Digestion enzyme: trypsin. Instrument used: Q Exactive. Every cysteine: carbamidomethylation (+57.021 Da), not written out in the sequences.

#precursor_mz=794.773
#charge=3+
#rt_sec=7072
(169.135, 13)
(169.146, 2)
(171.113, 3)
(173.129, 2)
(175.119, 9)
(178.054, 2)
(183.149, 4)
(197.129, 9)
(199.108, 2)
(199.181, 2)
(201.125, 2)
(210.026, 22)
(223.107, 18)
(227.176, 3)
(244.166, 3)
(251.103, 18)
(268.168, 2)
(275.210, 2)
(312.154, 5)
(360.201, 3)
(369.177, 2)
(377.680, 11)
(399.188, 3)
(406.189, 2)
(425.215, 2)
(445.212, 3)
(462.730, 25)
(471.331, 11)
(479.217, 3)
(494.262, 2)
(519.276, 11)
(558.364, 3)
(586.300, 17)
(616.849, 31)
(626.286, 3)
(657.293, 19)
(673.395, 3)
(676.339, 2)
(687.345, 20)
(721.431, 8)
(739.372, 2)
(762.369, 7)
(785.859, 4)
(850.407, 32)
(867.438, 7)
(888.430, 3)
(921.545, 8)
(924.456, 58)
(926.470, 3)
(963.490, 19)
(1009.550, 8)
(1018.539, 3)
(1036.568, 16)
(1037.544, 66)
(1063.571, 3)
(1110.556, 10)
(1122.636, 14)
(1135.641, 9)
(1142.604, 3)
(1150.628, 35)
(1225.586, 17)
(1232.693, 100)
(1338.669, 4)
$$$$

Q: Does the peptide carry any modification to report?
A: No.

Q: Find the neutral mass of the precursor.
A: That works out to 2381.297 Da: (m/z − 1.00728) × 3.

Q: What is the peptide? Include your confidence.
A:
- NRAEDAPIGLIPVDSLYSPVKK [confident, 99%]

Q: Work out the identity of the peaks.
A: {"169.135": "internal-PV-CO", "171.113": "internal-IG", "173.129": "internal-SL-CO", "197.129": "internal-PV", "199.181": "internal-LI-CO", "201.125": "internal-SL", "227.176": "internal-LI", "268.168": "internal-PIG", "275.210": "y2", "377.680": "b7++", "399.188": "internal-PVDS", "425.215": "b8-H2O++", "462.730": "b9++", "471.331": "y4", "519.276": "b10++", "558.364": "y5", "616.849": "y11++", "657.293": "b6", "673.395": "y12++", "721.431": "y6", "850.407": "b8-NH3", "867.438": "b8", "921.545": "y8", "924.456": "b9", "1009.550": "a10", "1036.568": "y9", "1037.544": "b10", "1122.636": "a11", "1135.641": "y10", "1150.628": "b11", "1232.693": "y11"}
Another precursor seems to contribute: SYLDFIYTPEGQR, 2+, precursor 794.89. Ions: y1 175.119, b2 251.103, y3 360.201, b4 479.217, y5 586.300, b5 626.286, y6 687.345, b6 739.372, y8 963.490, y10 1225.586, y11 1338.669